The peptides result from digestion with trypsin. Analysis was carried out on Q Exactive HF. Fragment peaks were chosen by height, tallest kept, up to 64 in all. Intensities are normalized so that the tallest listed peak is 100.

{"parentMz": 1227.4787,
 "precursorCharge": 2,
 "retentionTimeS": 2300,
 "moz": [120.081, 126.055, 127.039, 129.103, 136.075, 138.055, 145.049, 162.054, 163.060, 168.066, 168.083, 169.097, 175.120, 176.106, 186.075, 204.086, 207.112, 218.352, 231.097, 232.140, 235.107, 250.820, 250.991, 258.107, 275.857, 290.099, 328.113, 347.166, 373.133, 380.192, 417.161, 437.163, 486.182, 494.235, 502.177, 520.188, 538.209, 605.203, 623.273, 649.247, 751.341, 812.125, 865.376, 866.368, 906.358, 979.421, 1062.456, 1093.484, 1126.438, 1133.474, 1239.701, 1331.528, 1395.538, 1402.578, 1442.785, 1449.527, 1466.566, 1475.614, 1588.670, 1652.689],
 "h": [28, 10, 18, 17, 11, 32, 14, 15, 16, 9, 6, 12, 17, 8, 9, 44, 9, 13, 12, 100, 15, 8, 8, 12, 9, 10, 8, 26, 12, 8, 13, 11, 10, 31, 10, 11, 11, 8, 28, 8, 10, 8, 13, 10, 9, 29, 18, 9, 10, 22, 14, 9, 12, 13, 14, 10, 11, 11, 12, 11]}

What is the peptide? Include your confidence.
1) FSSDTEADAAM(ox)DAM(ox)NNQEFDGR - confident, 99%

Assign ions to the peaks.
  120.081 F immonium
  175.120 y(1)
  207.112 a(2)
  232.140 y(2)
  235.107 b(2)
  258.107 int ADA
  290.099 int SSD
  347.166 y(3)
  417.161 int DTEA
  437.163 b(4)
  494.235 y(4)
  538.209 b(5)
  623.273 y(5)
  649.247 b(6)-H2O
  751.341 y(6)
  865.376 y(7)
  906.358 b(9)-H2O
  979.421 y(8)
  1062.456 y(9)-CH4SO
  1126.438 y(9)

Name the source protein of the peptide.
Glycine-rich RNA-binding protein, putative (AFUA_3G08580, Q4WX84, Aspergillus fumigatus), residues 50 to 71 (other genes whose proteins hold it: 1).

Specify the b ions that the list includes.
b2, b4 and b5.

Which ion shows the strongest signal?
m/z 232.140 is labelled y(2), which refers to the last 2 residues (GR), charge 1+.